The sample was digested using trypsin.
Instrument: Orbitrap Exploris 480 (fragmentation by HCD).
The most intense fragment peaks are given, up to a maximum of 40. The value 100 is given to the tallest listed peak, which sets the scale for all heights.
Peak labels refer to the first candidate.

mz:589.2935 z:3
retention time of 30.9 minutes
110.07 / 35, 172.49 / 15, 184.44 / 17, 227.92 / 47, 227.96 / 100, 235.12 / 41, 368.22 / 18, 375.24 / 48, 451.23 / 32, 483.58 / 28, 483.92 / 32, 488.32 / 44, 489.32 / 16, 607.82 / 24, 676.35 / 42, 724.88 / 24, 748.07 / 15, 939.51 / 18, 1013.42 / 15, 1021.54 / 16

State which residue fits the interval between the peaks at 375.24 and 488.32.
For a gap of 113.08, the match is leucine or isoleucine (L/I), with residue mass 113.08.

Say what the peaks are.
| m/z | ion |
|---|---|
| 375.24 | y3 +LSR |
| 488.32 | y4 +I |
| 939.51 | y8 |
| 607.82 | y10++ +FQ |
| 676.35 | y11++ +H |
| 724.88 | y12++ +P |
| 483.58 | y12+++ |
| 368.22 | y6-H2O++ |
| 235.12 | int. PH |
| 110.07 | Imm-H |
| 483.92 | y12+++ M+1 |

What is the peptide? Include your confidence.
DTTPHFQGEQHILSR
Probability correct: 99%